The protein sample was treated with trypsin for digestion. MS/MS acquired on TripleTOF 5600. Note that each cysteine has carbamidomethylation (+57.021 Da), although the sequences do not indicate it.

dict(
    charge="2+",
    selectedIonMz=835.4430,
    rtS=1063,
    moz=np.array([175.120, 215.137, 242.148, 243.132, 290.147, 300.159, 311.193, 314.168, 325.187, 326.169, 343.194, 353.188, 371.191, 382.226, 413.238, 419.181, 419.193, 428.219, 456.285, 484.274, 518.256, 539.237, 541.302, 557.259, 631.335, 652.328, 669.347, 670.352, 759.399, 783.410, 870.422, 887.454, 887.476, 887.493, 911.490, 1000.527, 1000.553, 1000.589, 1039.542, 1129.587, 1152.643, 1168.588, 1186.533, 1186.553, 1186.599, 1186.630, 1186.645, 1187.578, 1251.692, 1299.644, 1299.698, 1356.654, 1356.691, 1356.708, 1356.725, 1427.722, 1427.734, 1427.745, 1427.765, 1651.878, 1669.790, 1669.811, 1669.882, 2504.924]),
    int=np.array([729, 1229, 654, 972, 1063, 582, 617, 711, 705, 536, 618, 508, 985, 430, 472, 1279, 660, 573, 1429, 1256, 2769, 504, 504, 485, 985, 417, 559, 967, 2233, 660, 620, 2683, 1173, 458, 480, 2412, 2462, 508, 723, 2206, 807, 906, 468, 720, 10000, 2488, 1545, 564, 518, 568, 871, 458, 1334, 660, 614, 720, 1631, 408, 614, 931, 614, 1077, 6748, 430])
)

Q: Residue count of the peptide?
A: Residues: 15.

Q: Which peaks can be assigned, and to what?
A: 175.120 [y1 +R], 290.147 [y2 +D], 419.193 [y3 +E], 518.256 [y4 +V], 631.335 [y5 +I], 759.399 [y6 +Q], 887.454 [y7 +Q], 1000.553 [y8 +L], 1129.587 [y9 +E], 1186.599 [y10 +G], 1299.698 [y11 +L], 1356.708 [y12 +G], 1427.745 [y13 +A], 243.132 [b2 +LE], 314.168 [b3 +A], 371.191 [b4 +G], 484.274 [b5 +L], 541.302 [b6 +G], 670.352 [b7 +E], 783.410 [b8 +L], 911.490 [b9 +Q], 1039.542 [b10 +Q], 1152.643 [b11 +I], 1251.692 [b12 +V], 870.422 [y7-NH3], 1168.588 [y10-H2O], 353.188 [b4-H2O], 652.328 [b7-H2O], 215.137 [a2], 1669.882 [p], 242.148 [internal-LQ], 413.238 [internal-LGEL]

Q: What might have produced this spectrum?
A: {"LEAGLGELQQIVEDR": "99%"}

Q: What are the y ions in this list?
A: y1, y2, y3, y4, y5, y6, y7, y8, y9, y10, y11, y12 and y13.

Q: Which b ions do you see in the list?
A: b2, b3, b4, b5, b6, b7, b8, b9, b10, b11 and b12.

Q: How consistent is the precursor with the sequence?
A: +1.9 ppm, based on a calculated m/z of 835.4414.

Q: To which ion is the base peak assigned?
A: The signal at m/z 1186.599 is annotated y10: the last 10 residues (GELQQIVEDR), charge 1+.